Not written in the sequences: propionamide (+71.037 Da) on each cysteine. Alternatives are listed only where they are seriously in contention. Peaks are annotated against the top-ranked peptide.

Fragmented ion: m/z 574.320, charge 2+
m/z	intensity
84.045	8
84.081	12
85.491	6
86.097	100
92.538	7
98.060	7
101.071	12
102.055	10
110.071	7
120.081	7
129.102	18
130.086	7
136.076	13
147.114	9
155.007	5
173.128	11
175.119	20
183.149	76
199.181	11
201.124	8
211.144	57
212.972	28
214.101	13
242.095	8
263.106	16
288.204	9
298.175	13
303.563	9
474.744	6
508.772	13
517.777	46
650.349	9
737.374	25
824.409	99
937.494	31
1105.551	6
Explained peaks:
175.119 y1 +R
288.204 y2 +L
650.349 y6
737.374 y7 +S
824.409 y8 +S
937.494 y9 +I
517.777 y10^2 +P
211.144 b2 +LP
508.772 y10-18^2
183.149 a2
173.128 int IS-28
201.124 int IS
298.175 int PIS
86.097 Imm-L/I
First choice: LPISSSTSSLR - very strong, 99%
Modified residues: none
Molecular formula: C48H86N14O18
Calculated mass: 1146.6245 Da
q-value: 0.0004
Organism: Bos taurus
Measured neutral mass: 1146.625 Da

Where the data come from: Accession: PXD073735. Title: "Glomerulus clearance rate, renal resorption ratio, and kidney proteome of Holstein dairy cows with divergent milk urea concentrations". Origin (species): Bos taurus. Recorded for this sample: strain: German Holstein; material: kidney cortex and medulla; medium: total mixed ration, 15% crude protein. Protease: trypsin. Spectra were acquired on Q Exactive HF.